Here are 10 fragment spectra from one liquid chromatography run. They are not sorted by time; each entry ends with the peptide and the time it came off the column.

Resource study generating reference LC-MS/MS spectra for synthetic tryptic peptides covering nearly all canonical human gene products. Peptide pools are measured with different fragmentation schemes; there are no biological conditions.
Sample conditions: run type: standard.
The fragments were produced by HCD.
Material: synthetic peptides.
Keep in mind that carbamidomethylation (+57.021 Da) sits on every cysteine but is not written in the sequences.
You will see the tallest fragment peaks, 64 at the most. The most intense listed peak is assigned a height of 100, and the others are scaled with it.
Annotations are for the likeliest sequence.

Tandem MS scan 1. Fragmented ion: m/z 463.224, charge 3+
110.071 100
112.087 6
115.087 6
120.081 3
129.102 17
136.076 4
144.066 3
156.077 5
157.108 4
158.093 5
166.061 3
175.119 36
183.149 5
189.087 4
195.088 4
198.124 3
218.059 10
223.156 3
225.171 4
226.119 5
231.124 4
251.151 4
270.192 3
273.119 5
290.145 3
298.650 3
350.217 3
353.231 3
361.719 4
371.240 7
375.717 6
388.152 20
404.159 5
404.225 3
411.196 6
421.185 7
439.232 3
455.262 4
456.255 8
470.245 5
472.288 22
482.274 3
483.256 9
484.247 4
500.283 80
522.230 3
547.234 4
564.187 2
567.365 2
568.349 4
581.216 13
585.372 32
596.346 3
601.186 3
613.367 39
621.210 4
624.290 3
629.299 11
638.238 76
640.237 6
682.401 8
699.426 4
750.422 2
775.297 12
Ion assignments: {"175.119": "y1", "290.145": "y2", "421.185": "y3", "581.216": "y4", "638.238": "y5", "775.297": "y6", "388.152": "y6^2", "270.192": "b2", "371.240": "b3", "500.283": "b4", "613.367": "b5", "750.422": "b6", "375.717": "b6^2", "404.225": "b7^2", "484.247": "b8^2", "157.108": "y1-H2O", "158.093": "y1-NH3", "273.119": "y2-NH3", "404.159": "y3-NH3", "564.187": "y4-NH3", "621.210": "y5-NH3", "353.231": "b3-H2O", "482.274": "b4-H2O", "483.256": "b4-NH3", "472.288": "a4", "585.372": "a5", "195.088": "int. HG", "218.059": "int. GC", "223.156": "int. LH-CO", "251.151": "int. LH", "110.071": "Imm-H", "112.087": "Imm-R-NH3"}
First choice: RLTELHGCMDR (0.99)
Eluted at 18.8 min

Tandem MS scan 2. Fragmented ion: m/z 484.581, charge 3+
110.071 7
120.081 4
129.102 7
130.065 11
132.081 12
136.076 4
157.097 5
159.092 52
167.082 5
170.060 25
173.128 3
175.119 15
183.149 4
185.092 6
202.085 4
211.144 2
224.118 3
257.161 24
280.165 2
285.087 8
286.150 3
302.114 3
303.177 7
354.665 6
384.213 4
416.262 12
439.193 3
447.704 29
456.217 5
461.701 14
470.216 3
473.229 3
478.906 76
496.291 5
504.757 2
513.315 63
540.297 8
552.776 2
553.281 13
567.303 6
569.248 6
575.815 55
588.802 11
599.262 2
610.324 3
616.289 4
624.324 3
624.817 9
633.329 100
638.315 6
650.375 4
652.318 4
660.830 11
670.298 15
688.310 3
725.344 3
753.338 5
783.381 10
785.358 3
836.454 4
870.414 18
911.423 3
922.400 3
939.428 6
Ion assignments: {"175.119": "y1", "303.177": "y2", "416.262": "y3", "513.315": "y4", "257.161": "y4^2", "650.375": "y5", "836.454": "y6", "540.297": "y8^2", "575.815": "y9^2", "384.213": "y9^3", "633.329": "y10^2", "302.114": "b2", "616.289": "b5", "939.428": "b7", "470.216": "b7^2", "286.150": "y2-NH3", "496.291": "y4-NH3", "567.303": "y9-NH3^2", "624.324": "y10-H2O^2", "624.817": "y10-NH3^2", "599.262": "b5-NH3", "922.400": "b7-NH3", "461.701": "b7-NH3^2", "911.423": "a7", "478.906": "precursor-NH3^3", "183.149": "int. PL-CO", "211.144": "int. PL", "110.071": "Imm-H", "159.092": "Imm-W"}
First choice: WDASRWHPLQR (0.99)
Eluted at 30.2 min

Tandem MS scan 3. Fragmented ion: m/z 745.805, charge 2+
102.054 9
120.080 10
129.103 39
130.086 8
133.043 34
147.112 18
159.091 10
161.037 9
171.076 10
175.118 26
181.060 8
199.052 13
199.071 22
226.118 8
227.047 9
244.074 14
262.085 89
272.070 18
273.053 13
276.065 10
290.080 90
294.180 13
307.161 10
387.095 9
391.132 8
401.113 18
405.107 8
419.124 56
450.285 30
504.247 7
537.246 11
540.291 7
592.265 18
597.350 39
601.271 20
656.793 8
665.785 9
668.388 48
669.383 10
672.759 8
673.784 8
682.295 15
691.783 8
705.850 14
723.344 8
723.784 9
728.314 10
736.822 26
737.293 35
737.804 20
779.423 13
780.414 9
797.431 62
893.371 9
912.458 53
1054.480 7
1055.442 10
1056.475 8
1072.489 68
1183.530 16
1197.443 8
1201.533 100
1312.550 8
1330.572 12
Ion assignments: {"147.112": "y1", "294.180": "y2", "450.285": "y3", "597.350": "y4", "668.388": "y5", "797.431": "y6", "912.458": "y7", "1072.489": "y8", "1201.533": "y9", "601.271": "y9^2", "1330.572": "y10", "665.785": "y10^2", "290.080": "b2", "419.124": "b3", "1197.443": "b9", "672.759": "b10^2", "129.103": "y1-H2O", "130.086": "y1-NH3", "779.423": "y6-H2O", "780.414": "y6-NH3", "1054.480": "y8-H2O", "1183.530": "y9-H2O", "592.265": "y9-H2O^2", "1312.550": "y10-H2O", "656.793": "y10-H2O^2", "272.070": "b2-H2O", "401.113": "b3-H2O", "133.043": "a1", "262.085": "a2", "391.132": "a3", "737.293": "precursor-NH3^2", "276.065": "int. CD", "387.095": "int. ECD-H2O", "405.107": "int. ECD", "102.054": "Imm-E", "120.080": "Imm-F"}
First choice: CEECDEAFRFK (0.99)
Eluted at 28.3 min

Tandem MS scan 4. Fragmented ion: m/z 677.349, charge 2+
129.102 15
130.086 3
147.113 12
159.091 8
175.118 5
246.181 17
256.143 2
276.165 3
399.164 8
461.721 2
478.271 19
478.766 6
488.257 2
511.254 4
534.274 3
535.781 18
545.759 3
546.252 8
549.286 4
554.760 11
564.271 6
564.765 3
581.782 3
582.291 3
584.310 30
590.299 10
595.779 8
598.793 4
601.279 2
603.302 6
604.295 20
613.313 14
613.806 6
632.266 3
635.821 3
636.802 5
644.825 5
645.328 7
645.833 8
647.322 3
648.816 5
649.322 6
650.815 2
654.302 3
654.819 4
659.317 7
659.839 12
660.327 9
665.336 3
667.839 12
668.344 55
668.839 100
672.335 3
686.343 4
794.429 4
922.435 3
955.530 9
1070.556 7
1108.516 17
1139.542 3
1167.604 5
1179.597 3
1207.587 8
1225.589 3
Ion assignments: {"147.113": "y1", "246.181": "y2", "549.286": "y5", "686.343": "y6", "955.530": "y8", "478.271": "y8^2", "1070.556": "y9", "535.781": "y9^2", "1167.604": "y10", "584.310": "y10^2", "399.164": "b3", "668.344": "b5", "1108.516": "b9", "554.760": "b9^2", "1207.587": "b10", "604.295": "b10^2", "129.102": "y1-H2O", "130.086": "y1-NH3", "545.759": "b9-H2O^2", "546.252": "b9-NH3^2", "595.779": "b10-NH3^2", "256.143": "a2", "668.839": "precursor-NH3^2", "159.091": "Imm-W"}
First choice: WPDLRHSSEVK (0.99)
Eluted at 26.3 min

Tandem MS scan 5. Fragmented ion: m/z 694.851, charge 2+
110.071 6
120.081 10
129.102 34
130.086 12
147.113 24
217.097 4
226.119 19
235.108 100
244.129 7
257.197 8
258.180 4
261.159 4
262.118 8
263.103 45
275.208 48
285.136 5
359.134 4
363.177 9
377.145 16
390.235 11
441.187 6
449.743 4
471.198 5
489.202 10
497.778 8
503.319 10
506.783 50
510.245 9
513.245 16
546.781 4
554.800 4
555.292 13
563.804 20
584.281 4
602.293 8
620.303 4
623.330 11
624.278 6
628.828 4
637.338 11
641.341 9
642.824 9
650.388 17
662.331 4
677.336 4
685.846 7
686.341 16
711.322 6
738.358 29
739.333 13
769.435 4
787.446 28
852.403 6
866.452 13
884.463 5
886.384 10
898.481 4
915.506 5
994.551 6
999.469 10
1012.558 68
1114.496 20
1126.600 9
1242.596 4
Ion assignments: {"147.113": "y1", "275.208": "y2", "390.235": "y3", "503.319": "y4", "650.388": "y5", "787.446": "y6", "915.506": "y7", "1012.558": "y8", "506.783": "y8^2", "1126.600": "y9", "563.804": "y9^2", "637.338": "y10^2", "263.103": "b2", "377.145": "b3", "886.384": "b7", "999.469": "b8", "1114.496": "b9", "1242.596": "b10", "129.102": "y1-H2O", "130.086": "y1-NH3", "257.197": "y2-H2O", "258.180": "y2-NH3", "769.435": "y6-H2O", "898.481": "y7-NH3", "449.743": "y7-NH3^2", "994.551": "y8-H2O", "497.778": "y8-H2O^2", "554.800": "y9-H2O^2", "555.292": "y9-NH3^2", "628.828": "y10-NH3^2", "359.134": "b3-H2O", "235.108": "a2", "685.846": "precursor-H2O^2", "686.341": "precursor-NH3^2", "226.119": "int. PQ", "244.129": "int. DK", "261.159": "int. FL", "262.118": "int. FN", "285.136": "int. HF", "363.177": "int. PQH", "510.245": "int. PQHF", "513.245": "int. HFLD", "623.330": "int. PQHFL", "738.358": "int. PQHFLD", "110.071": "Imm-H", "120.081": "Imm-F"}
First choice: DFNPQHFLDKK (0.99)
Eluted at 34.2 min

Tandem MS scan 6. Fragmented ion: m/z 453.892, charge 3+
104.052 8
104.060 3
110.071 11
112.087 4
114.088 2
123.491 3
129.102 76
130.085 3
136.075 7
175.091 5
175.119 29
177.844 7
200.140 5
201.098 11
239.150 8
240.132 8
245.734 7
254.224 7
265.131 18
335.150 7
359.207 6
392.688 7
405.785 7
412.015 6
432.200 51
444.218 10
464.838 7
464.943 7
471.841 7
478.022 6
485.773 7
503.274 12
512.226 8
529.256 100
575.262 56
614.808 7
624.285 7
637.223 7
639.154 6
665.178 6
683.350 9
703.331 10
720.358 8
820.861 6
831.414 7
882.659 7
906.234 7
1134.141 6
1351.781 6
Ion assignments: {"175.119": "y1", "335.150": "y2", "432.200": "y3", "529.256": "y4", "265.131": "y4^2", "614.808": "y10^2", "575.262": "b5", "831.414": "b7", "512.226": "y4-NH3", "175.091": "a2", "444.218": "int. ARTD", "104.052": "Imm-M", "112.087": "Imm-R-NH3"}
First choice: MARTDQKPPCR (0.99)
Eluted at 10.6 min

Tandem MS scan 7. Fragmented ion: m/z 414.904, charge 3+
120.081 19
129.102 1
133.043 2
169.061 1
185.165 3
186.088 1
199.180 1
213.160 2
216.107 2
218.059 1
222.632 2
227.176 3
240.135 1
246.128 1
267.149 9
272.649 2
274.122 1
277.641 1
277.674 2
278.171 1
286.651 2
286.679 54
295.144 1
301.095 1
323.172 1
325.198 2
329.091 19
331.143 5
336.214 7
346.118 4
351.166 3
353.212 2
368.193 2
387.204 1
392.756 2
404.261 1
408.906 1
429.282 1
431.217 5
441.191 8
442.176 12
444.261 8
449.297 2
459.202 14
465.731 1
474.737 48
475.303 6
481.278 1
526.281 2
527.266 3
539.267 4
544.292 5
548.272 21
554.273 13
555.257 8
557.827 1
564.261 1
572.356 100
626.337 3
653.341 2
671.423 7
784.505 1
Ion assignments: {"404.261": "y3", "475.303": "y4", "572.356": "y5", "286.679": "y5^2", "671.423": "y6", "336.214": "y6^2", "784.505": "y7", "392.756": "y7^2", "449.297": "y8^2", "353.212": "y9^3", "557.827": "y10^2", "186.088": "b2", "346.118": "b3", "459.202": "b4", "129.102": "y1-H2O", "277.674": "y5-H2O^2", "169.061": "b2-NH3", "329.091": "b3-NH3", "441.191": "b4-H2O", "442.176": "b4-NH3", "554.273": "b5-H2O", "555.257": "b5-NH3", "653.341": "b6-H2O", "408.906": "precursor-H2O^3", "185.165": "int. LV-CO", "199.180": "int. LL-CO", "213.160": "int. LV", "218.059": "int. GC", "227.176": "int. LL", "246.128": "int. CL-CO", "274.122": "int. CL", "325.198": "int. PAR", "331.143": "int. GCL", "387.204": "int. CLL", "133.043": "Imm-C(cam)"}
First choice: QGCLLVPARTK (0.99)
Eluted at 24.8 min

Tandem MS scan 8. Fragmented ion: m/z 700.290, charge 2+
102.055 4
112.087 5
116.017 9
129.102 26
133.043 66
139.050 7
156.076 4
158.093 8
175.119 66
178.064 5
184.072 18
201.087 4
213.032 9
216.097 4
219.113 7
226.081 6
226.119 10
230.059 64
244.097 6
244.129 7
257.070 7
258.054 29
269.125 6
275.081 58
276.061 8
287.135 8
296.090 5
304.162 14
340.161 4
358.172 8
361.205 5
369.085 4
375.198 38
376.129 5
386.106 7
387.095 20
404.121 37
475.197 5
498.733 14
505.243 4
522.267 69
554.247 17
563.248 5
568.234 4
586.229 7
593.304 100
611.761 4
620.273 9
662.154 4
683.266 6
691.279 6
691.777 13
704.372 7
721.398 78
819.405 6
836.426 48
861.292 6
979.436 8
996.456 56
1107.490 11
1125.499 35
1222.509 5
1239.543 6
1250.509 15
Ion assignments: {"175.119": "y1", "304.162": "y2", "375.198": "y3", "522.267": "y4", "593.304": "y5", "721.398": "y6", "361.205": "y6^2", "836.426": "y7", "996.456": "y8", "498.733": "y8^2", "1125.499": "y9", "563.248": "y9^2", "1239.543": "y10", "620.273": "y10^2", "275.081": "b2", "404.121": "b3", "158.093": "y1-NH3", "287.135": "y2-NH3", "358.172": "y3-NH3", "505.243": "y4-NH3", "704.372": "y6-NH3", "819.405": "y7-NH3", "979.436": "y8-NH3", "1107.490": "y9-H2O", "554.247": "y9-H2O^2", "1222.509": "y10-NH3", "611.761": "y10-NH3^2", "257.070": "b2-H2O", "258.054": "b2-NH3", "387.095": "b3-NH3", "662.154": "b5-NH3", "861.292": "b7-NH3", "133.043": "a1", "376.129": "a3", "691.279": "precursor-H2O^2", "691.777": "precursor-NH3^2", "201.087": "int. AE", "219.113": "int. AF", "244.129": "int. DK", "475.197": "int. CDKA", "102.055": "Imm-E", "112.087": "Imm-R-NH3"}
First choice: CNECDKAFAER (0.99)
Eluted at 17.2 min

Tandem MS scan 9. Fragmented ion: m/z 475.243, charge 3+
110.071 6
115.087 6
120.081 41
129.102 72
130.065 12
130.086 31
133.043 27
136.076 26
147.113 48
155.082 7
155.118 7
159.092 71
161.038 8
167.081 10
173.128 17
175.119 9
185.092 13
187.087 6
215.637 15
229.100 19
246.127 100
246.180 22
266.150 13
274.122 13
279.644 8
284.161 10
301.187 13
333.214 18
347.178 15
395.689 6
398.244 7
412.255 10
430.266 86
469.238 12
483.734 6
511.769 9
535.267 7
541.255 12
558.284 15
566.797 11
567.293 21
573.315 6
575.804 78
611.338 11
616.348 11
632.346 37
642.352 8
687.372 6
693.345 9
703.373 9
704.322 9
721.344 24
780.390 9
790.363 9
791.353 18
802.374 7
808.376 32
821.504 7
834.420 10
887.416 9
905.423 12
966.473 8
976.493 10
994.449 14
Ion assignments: {"147.113": "y1", "246.180": "y2", "333.214": "y3", "430.266": "y4", "215.637": "y4^2", "616.348": "y5", "703.373": "y6", "511.769": "y8^2", "575.804": "y9^2", "632.346": "y10^2", "274.122": "b2", "558.284": "b4", "279.644": "b4^2", "721.344": "b5", "808.376": "b6", "994.449": "b7", "129.102": "y1-H2O", "130.086": "y1-NH3", "412.255": "y4-H2O", "566.797": "y9-H2O^2", "567.293": "y9-NH3^2", "541.255": "b4-NH3", "704.322": "b5-NH3", "790.363": "b6-H2O", "791.353": "b6-NH3", "395.689": "b6-H2O^2", "133.043": "a1", "246.127": "a2", "693.345": "a5", "469.238": "precursor-H2O^3", "167.081": "int. PS-H2O", "185.092": "int. PS", "266.150": "int. PSV-H2O", "284.161": "int. PSV", "136.076": "Imm-Y", "159.092": "Imm-W"}
First choice: CLQRYSWPSVK (0.99)
Eluted at 31.3 min

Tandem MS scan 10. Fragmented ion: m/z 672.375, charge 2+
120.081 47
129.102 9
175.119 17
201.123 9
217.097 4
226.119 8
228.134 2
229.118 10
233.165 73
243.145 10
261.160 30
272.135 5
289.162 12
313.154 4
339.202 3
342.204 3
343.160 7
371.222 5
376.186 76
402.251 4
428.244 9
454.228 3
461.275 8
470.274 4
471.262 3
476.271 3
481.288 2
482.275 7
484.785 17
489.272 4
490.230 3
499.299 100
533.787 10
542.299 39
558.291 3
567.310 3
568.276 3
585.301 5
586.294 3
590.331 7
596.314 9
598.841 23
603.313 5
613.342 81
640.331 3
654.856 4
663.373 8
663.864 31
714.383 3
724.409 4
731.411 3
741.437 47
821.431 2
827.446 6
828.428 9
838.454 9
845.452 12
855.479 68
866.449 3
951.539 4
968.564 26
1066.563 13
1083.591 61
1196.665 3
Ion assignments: {"175.119": "y1", "289.162": "y2", "499.299": "y4", "613.342": "y5", "741.437": "y6", "371.222": "y6^2", "855.479": "y7", "428.244": "y7^2", "968.564": "y8", "484.785": "y8^2", "1083.591": "y9", "542.299": "y9^2", "1196.665": "y10", "598.841": "y10^2", "261.160": "b2", "376.186": "b3", "489.272": "b4", "603.313": "b5", "731.411": "b6", "845.452": "b7", "272.135": "y2-NH3", "481.288": "y4-H2O", "482.275": "y4-NH3", "596.314": "y5-NH3", "724.409": "y6-NH3", "838.454": "y7-NH3", "951.539": "y8-NH3", "476.271": "y8-NH3^2", "1066.563": "y9-NH3", "533.787": "y9-NH3^2", "590.331": "y10-NH3^2", "471.262": "b4-H2O", "585.301": "b5-H2O", "714.383": "b6-NH3", "827.446": "b7-H2O", "828.428": "b7-NH3", "233.165": "a2", "461.275": "a4", "663.373": "precursor-H2O^2", "663.864": "precursor-NH3^2", "201.123": "int. LD-CO", "228.134": "int. LN", "229.118": "int. LD", "243.145": "int. NK", "342.204": "int. LDL", "343.160": "int. DLN", "470.274": "int. LNKN", "120.081": "Imm-F"}
First choice: FLDLNKNPINR (0.99)
Eluted at 33.8 min